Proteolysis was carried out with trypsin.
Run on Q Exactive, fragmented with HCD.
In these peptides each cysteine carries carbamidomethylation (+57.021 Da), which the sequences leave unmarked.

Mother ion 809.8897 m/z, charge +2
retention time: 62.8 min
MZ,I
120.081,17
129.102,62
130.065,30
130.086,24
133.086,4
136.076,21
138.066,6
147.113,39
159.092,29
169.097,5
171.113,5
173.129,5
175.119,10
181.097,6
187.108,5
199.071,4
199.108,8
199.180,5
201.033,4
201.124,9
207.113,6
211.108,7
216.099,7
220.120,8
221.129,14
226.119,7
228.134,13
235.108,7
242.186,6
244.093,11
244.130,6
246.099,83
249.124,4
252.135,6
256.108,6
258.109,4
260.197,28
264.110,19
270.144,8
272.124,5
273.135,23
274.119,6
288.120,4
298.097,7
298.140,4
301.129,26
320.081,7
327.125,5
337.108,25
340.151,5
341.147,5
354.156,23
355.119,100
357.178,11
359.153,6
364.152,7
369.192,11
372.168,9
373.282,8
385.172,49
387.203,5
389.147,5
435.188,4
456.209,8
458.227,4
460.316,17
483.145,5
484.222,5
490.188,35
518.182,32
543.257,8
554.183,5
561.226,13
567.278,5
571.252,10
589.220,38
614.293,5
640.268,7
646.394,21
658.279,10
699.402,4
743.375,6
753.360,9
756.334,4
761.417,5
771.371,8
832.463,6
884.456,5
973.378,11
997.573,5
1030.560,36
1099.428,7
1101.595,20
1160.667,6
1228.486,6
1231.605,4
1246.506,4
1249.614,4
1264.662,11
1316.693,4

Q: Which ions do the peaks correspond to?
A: y1 +K = 147.11, y2 +L = 260.20, y3 +L = 373.28, y4 +S = 460.32, y5 +W = 646.39, y6 +D = 761.42, y7 +A = 832.46, y9 +PT = 1030.56, y10 +A = 1101.60, y11 +Y = 1264.66, b3 +GCH = 355.12, b4 +Y = 518.18, b5 +A = 589.22, b9 = 973.38, b11 +WS = 1246.51, y1-H2O = 129.10, y1-NH3 = 130.09, y2-H2O = 242.19, b3-H2O = 337.11, b11-H2O = 1228.49, a3 = 327.13, a4 = 490.19, a5 = 561.23, internal APT-H2O = 252.14, internal APT = 270.14, internal TAD = 288.12, internal WSL-H2O = 369.19, internal HYA = 372.17, internal PTAD = 385.17, internal WSL = 387.20, internal DWS = 389.15, internal PTADW = 571.25, imm Y = 136.08, imm W = 159.09

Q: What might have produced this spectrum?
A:
1) GCHYAPTADWSLLK: 99%

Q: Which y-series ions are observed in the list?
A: y1, y2, y3, y4, y5, y6, y7, y9, y10 and y11.

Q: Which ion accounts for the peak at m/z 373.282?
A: The ion at m/z 373.282 is y3, corresponding to the last 3 residues (LLK), charge 1+.

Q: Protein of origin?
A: Uridine phosphorylase (deoD, Q73QI0), residues 122 to 135.